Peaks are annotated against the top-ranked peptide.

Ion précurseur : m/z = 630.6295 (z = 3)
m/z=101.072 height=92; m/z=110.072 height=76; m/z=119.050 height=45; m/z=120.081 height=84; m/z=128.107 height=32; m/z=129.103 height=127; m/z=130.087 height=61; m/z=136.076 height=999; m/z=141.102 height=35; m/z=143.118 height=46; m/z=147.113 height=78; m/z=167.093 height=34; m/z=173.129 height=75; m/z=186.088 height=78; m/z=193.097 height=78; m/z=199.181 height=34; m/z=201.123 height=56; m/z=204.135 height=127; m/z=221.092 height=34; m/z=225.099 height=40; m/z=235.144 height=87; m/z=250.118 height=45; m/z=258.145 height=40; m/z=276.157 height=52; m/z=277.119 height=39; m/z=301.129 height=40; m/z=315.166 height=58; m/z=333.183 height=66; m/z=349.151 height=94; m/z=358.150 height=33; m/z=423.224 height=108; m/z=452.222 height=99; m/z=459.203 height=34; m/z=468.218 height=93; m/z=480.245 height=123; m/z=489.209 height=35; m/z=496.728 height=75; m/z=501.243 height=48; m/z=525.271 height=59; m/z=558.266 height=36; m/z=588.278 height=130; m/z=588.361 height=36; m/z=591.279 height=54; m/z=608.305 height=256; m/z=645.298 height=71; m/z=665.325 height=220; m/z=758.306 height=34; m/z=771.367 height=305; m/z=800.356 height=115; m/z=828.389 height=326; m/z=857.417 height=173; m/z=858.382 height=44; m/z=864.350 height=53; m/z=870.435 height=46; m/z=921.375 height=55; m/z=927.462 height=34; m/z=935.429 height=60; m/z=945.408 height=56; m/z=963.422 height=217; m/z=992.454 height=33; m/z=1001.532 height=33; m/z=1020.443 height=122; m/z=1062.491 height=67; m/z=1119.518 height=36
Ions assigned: y1 (147.113), y2++ (167.093), y3 (480.245), y4 (608.305), y5 (665.325), y6 (828.389), y7 (927.462), b2 (201.123), b4 (501.243), b5 (588.278), b7 (800.356), b8 (963.422), b9 (1062.491), y1-H2O (129.103), y1-NH3 (130.087), y2-H2O (315.166), y4-NH3 (591.279), b8-H2O (945.408), a2 (173.129), a8 (935.429), internal-GQ (186.088), internal-YG-CO (193.097), internal-YG (221.092), internal-HS (225.099), internal-YH (301.129), internal-YGQ (349.151), internal-TYHS (489.209), immonium Q (101.072), immonium H (110.072), immonium F (120.081), immonium Y (136.076)
ID: VTYHSPDYVYGQFE[Carbamidomethyl]K - likely

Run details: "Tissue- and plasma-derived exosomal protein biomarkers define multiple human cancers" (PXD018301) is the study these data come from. The study's record names Homo sapiens and Mus musculus. Sample details: strain: AsPC-1 (pancreatic cancer cell line); material: exosomes from cell culture supernatant; extract: sequential ultracentrifugation, tryptic digest. Protease used: trypsin. The method of fragmentation was HCD.